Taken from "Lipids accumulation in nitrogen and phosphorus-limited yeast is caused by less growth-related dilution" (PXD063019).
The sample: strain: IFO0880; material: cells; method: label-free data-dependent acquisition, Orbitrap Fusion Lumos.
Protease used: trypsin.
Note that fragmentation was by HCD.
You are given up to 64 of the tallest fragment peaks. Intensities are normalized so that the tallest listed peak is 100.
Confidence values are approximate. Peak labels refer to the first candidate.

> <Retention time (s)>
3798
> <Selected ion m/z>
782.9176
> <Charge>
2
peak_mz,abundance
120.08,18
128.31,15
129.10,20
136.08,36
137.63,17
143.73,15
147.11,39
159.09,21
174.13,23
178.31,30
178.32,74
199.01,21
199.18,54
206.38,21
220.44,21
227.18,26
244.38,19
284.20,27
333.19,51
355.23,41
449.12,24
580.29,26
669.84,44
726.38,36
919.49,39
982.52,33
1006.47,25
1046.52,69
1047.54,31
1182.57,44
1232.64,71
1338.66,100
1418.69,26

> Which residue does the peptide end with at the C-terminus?
It is lysine (K).

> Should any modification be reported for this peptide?
No, there is none to report.

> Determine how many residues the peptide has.
13 amino acid residues.

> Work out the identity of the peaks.
147.11 y1
333.19 y2
1182.57 y9
1338.66 y11
669.84 y11^2
726.38 y12^2
227.18 b2
284.20 b3
1232.64 b11
129.10 y1-H2O
199.18 a2
136.08 imm. Y
159.09 imm. W

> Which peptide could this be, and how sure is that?
#1 IIGVYMIRGNDWK [0.99]

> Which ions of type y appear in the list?
y1, y2, y9, y11 and y12.

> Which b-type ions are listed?
b2, b3 and b11.

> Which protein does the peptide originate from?
RHTO0S09e07470g1_1 (RHTO0S_09e07470g, A0A061B4D8, Rhodotorula toruloides), residues 351 to 363 (other genes whose proteins hold it: 5).

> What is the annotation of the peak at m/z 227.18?
m/z 227.18 is b2: the first 2 residues (II), charge 1+.